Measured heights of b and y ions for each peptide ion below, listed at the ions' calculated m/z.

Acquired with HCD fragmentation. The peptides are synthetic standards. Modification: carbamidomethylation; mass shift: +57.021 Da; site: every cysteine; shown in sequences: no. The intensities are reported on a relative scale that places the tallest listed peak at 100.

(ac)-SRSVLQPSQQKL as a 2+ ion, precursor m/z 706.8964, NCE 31
260.197	20	y2
286.151	4	b2
357.201	3	b6++
373.183	3	b3
388.255	5	y3
405.727	1	b7++
472.251	10	b4
516.314	1	y4
577.302	2	b10++
585.336	25	b5
603.346	3	y5
642.375	1	y11++
700.399	25	y6
713.394	100	b6
810.447	4	b7
828.457	1	y7
897.479	11	b8
941.541	2	y8
1025.537	21	b9
1127.642	1	y10
1153.596	20	b10

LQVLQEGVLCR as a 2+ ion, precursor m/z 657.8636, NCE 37
175.119	13	y1
242.150	100	b2
335.150	7	y2
341.218	27	b3
448.234	11	y3
454.302	2	b4
547.302	4	y4
604.324	36	y5
733.366	24	y6
861.425	33	y7
974.509	45	y8
1073.577	41	y9

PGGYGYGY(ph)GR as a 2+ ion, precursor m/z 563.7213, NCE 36
155.081	40	b2
175.119	12	y1
212.103	63	b3
232.140	6	y2
348.131	1	y5++
375.166	6	b4
432.188	4	b5
475.170	5	y3
532.192	48	y4
695.255	33	y5
752.276	100	y6
915.340	21	y7
972.361	38	y8
1029.383	94	y9

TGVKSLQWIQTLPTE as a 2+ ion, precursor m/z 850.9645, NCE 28
249.108	10	y2
346.161	100	y3
450.751	3	b8++
459.245	6	y4
507.293	3	b9++
571.322	3	b10++
586.356	3	b6
621.846	8	b11++
688.351	2	y6
714.414	6	b7
900.494	7	b8
1013.578	10	b9
1141.636	3	b10
1242.684	4	b11
1355.768	17	b12

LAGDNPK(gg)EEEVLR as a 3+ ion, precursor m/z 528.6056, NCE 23
185.128	23	b2
242.150	3	b3
288.203	3	y2
387.271	5	y3
405.709	4	b7++
470.230	3	b8++
471.220	8	b5
508.772	3	y7++
516.314	7	y4
534.751	3	b9++
557.299	26	y8++
614.320	7	y9++
645.357	8	y5
671.833	5	y10++
700.344	100	y11++
735.863	69	y12++
774.399	21	y6
939.453	2	b8
1113.590	3	y8

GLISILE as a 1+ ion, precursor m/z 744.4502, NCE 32
148.060	6	y1
171.113	28	b2
261.145	67	y2
284.197	56	b3
371.229	100	b4
374.229	6	y3
461.261	6	y4
484.313	28	b5
597.397	6	b6